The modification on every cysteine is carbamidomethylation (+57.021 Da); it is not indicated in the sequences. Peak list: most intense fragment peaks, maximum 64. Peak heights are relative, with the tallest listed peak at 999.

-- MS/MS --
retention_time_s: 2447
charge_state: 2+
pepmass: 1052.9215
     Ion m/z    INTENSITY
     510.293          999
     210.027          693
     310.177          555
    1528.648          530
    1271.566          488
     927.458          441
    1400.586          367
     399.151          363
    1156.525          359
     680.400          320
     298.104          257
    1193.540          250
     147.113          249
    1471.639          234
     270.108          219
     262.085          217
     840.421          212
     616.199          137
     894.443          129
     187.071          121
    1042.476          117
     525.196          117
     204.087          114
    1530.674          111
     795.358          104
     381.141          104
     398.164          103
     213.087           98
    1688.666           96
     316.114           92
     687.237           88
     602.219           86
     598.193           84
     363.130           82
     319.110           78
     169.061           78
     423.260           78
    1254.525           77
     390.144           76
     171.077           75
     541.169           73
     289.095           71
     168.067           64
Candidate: EGETCGAEDNDSCGISLYK, 99%
Modifications: only the fixed ones; Chemical formula: C83H129N23O37S2; Theoretical neutral mass: 2103.8361 Da; Mass error: -3.6 ppm; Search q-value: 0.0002; Protein match: Fibulin-2 (FBLN2, P98095)
Annotated peaks:
147.11: y1+
169.06: b2-H2O+
187.07: b2+
262.09: int(TC)
289.10: int(CGA)
298.10: b3-H2O+
310.18: y2+
316.11: b3+
390.14: int(TCGA)
399.15: b4-H2O+
423.26: y3+
510.29: y4+
616.20: b6-H2O+
680.40: y6+
687.24: b7-H2O+
840.42: y7+
927.46: y8+
1042.48: y9+
1156.53: y10+
1254.53: y11-NH3+
1271.57: y11+
1400.59: y12+
1471.64: y13+
1528.65: y14+
1688.67: y15+

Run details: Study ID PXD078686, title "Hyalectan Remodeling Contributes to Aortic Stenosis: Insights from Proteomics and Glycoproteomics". This sample is of Homo sapiens origin. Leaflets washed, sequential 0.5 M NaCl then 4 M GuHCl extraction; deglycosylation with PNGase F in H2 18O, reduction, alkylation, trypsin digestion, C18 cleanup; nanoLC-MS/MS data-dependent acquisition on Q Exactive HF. Recorded for this sample: material: aortic valve leaflet; extract: 4 M guanidine hydrochloride extract (core matrisome), deglycosylated. Proteolysis was carried out with trypsin. Instrument = Q Exactive HF; fragmentation = HCD.